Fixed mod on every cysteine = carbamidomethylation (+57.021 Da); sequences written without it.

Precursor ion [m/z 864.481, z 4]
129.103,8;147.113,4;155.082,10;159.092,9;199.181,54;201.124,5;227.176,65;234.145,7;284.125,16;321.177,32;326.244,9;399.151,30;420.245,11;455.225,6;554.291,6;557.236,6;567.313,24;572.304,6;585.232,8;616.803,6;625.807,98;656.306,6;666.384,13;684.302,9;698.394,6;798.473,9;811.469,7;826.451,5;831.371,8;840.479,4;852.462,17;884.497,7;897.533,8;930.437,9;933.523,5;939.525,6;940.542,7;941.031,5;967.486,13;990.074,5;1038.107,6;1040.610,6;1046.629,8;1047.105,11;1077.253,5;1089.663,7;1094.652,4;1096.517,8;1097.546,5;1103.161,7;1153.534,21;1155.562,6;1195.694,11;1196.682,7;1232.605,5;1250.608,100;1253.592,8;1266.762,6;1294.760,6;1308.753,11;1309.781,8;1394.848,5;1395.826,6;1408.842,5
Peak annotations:
mz,ion
147.113,y1
234.145,y2
321.177,y3
420.245,y4
567.313,y5
666.384,y6
852.462,y7
967.486,y8
1250.608,y11
625.807,y11++
227.176,b2
326.244,b3
798.473,b9
897.533,b10
1394.848,b15
1103.161,b24++
129.103,y1-H2O
1232.605,y11-H2O
616.803,y11-H2O++
1038.107,b23-NH3++
199.181,a2
155.082,int. PG
201.124,int. VT
284.125,int. PGE
399.151,int. PGED
585.232,int. PGEDW
684.302,int. PGEDWV
159.092,immonium W
Assignment: ILVTGGSGLVGKAIQKVVADGAGLPGEDWVFVSSK [very high, 99%]
Mods: none | Formula: C157H256N40O47 | Matched intensity: 70% | Backbone bonds with an ion: 14 of 34 | Protein: GDP-L-fucose synthase (GFUS, Q13630) | Residues: 10-44 | Observed mass: 3453.895 Da | Residues whose order the peaks leave open: T4-L9, G11-Q15, K16-L24, P25-E27

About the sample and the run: The material is from Homo sapiens. The digestion used trypsin. How were the ions fragmented? By HCD.